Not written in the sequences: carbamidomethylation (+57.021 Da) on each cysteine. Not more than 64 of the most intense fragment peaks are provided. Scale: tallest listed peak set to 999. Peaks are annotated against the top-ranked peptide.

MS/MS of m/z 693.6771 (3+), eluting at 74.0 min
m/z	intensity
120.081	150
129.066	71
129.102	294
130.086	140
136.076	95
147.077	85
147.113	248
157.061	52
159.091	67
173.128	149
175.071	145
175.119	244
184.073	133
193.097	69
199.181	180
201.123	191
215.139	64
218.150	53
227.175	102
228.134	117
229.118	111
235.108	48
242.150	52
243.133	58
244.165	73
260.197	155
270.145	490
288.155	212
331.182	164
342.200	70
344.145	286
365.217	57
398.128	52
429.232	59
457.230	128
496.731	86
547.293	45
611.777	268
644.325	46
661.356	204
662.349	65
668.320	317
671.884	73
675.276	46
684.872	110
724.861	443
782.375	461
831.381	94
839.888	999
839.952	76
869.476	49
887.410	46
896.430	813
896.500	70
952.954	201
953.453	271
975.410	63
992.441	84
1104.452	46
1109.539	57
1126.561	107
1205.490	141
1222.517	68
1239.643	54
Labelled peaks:
- y1+, 175.119
- y5+, 661.356
- y5++, 331.182
- y8++, 496.731
- y10++, 611.777
- y11++, 668.320
- y12++, 724.861
- y13++, 782.375
- y14++, 839.888
- y15++, 896.430
- b2+, 175.071
- b3+, 288.155
- b17++, 952.954
- y5-NH3+, 644.325
- y7-H2O+, 887.410
- y14-NH3++, 831.381
- b2-H2O+, 157.061
- b3-H2O+, 270.145
- a2+, 147.077
- int SL-CO, 173.128
- int LL-CO, 199.181
- int SL, 201.123
- int LT, 215.139
- int LL, 227.175
- int LD, 229.118
- int LLD, 342.200
- int LDD, 344.145
- int SLLD, 429.232
- int LLDD, 457.230
- b17++ isotope, 953.453
Leading candidate: SSLLDDLLTESEDMAQRR
Reliability: firm
Close rivals: none in contention
Elemental formula: C84H143N25O34S
Theoretical neutral mass: 2077.9950 Da
Precursor error: +7.0 ppm
Intensity explained: 69%
Backbone bonds with an ion: 10 of 17
Source protein: Dynamin-1-like protein (DNM1L, O00429)
Position in protein: 693-710
Taxon: Homo sapiens
Measured neutral mass: 2078.009 Da

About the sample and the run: Species: Homo sapiens. Sample details: clinical group: histologically normal; time: fetal; material: liver; extract: basic reversed-phase peptide fractionation; method: basic reversed-phase fractionation, LTQ Orbitrap Elite; fraction: 14. The protease used was trypsin. Dissociation method: HCD.